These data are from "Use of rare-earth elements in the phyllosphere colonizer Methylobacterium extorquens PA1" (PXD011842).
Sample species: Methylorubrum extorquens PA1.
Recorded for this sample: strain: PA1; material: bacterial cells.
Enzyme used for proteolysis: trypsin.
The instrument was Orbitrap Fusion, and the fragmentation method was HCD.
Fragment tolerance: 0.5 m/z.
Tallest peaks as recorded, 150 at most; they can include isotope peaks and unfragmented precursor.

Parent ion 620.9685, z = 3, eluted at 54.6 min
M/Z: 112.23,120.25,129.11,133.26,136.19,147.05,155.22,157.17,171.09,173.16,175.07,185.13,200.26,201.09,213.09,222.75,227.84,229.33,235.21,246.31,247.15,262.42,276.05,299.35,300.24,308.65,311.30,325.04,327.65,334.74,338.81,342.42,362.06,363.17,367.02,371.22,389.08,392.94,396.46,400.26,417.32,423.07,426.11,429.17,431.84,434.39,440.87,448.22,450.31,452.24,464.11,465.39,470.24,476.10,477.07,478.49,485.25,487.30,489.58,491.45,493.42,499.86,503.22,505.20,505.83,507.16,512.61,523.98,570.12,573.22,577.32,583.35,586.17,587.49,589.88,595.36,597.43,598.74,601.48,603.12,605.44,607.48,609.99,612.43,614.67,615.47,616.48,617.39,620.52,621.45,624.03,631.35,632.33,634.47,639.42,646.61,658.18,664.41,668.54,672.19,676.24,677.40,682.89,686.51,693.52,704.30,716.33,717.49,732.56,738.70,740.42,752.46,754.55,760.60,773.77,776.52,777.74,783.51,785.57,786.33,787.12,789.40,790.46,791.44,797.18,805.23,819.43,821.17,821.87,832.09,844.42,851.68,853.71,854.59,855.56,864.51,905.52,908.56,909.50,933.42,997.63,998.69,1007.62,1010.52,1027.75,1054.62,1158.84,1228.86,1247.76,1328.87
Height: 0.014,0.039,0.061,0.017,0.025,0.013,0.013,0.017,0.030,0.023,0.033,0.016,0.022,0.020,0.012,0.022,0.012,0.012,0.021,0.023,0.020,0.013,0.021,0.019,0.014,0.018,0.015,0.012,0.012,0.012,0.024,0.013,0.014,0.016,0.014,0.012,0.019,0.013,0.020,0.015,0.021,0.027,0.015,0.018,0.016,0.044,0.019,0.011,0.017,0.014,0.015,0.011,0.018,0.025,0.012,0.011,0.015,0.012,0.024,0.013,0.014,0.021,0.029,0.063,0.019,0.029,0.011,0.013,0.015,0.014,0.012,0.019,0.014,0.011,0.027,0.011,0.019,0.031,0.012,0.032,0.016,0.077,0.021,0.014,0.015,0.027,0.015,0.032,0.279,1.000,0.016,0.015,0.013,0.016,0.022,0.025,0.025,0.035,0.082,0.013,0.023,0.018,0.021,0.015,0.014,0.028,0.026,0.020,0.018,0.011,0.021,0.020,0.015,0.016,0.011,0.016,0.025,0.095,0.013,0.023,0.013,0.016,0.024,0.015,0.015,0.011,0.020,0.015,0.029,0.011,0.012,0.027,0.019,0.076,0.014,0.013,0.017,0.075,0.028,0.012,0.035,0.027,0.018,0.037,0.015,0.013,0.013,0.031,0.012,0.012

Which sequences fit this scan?
RLEAM[Oxidation]SFGVADYAASTR
Certainty: secure
Close rivals: none

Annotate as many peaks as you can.
783.51 = y7+, 668.54 = y6+, 854.59 = y8+, 908.56 = b8+, 505.20 = y5+, 129.11 = a1+, 434.39 = y4+, 120.25 = imm F, 1010.52 = y10+, 175.07 = y1+, 617.39 = b5+, 704.30 = b6+, 909.50 = b8+ 13C, 136.19 = imm Y, 597.43 = b11++, 505.83 = y10++, 470.24 = b4+, 1007.62 = b9+, 363.17 = y3+, 855.56 = y8+ 13C

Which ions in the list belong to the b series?
b4, b5, b6, b8, b9 and b11.

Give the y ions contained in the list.
y1, y3, y4, y5, y6, y7, y8 and y10.